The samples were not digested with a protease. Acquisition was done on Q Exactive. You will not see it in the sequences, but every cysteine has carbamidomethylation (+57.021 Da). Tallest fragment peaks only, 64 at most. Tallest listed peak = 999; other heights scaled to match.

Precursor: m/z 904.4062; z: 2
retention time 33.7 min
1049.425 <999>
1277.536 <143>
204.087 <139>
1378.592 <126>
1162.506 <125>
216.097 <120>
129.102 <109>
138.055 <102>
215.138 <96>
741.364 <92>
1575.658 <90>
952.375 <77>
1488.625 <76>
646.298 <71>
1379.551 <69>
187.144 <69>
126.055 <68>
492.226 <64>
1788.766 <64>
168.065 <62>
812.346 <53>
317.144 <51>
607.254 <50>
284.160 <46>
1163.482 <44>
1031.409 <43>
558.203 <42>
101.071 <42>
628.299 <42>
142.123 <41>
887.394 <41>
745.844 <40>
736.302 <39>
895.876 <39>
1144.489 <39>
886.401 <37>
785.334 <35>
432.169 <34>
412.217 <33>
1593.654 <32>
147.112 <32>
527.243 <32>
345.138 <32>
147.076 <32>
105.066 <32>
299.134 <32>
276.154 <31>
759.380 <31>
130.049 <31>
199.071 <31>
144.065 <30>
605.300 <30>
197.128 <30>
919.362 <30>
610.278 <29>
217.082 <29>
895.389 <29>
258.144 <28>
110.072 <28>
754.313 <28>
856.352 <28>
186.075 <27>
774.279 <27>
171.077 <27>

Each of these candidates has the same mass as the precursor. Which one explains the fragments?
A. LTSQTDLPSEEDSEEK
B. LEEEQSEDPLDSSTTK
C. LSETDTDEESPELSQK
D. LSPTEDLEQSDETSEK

Option: A; peptide: LTSQTDLPSEEDSEEK.

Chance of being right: 99%
Assignments: 1049.425 y9 | 1277.536 y11 | 1378.592 y12 | 1162.506 y10 | 216.097 internal SQ | 129.102 y1-18 | 215.138 b2 | 741.364 b7-18 | 1575.658 y14-18 | 952.375 y8 | 1488.625 y13-18 | 646.298 b6 | 187.144 a2 | 492.226 y4 | 317.144 internal TSQ | 607.254 y5 | 284.160 b3-18 | 1031.409 y9-18 | 558.203 internal PSEED | 101.071 Imm-Q | 628.299 b6-18 | 736.302 y6 | 1144.489 y10-18 | 432.169 internal SQTD | 412.217 b4-18 | 1593.654 y14 | 147.112 y1 | 345.138 internal QTD | 299.134 internal TSQ-18 | 276.154 y2 | 759.380 b7 | 199.071 internal TD-18 | 197.128 b2-18 | 217.082 internal TD | 895.389 p-18^2+ | 258.144 y2-18